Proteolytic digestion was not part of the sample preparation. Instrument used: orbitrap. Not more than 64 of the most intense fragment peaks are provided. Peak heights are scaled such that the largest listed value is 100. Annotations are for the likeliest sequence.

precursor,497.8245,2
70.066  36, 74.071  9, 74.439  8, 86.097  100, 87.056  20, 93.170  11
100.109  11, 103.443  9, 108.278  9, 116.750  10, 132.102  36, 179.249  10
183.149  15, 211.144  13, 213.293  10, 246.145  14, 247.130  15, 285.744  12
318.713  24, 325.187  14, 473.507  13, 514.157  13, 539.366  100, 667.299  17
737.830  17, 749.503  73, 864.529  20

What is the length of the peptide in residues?
Residues: 9.

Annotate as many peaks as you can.
132.102 [y1 +L], 246.145 [y2 +N], 539.366 [b5], 318.713 [b6++ +P], 749.503 [b7 +L], 183.149 [internal LP-CO], 211.144 [internal LP], 325.187 [internal PLN], 70.066 [imm. P], 86.097 [imm. L/I], 87.056 [imm. N]

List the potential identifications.
GRVLLPLNL (prob. 98%)

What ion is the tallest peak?
Ion: b5. m/z: 539.366. Corresponds to the first 5 residues (GRVLL), charge 1+.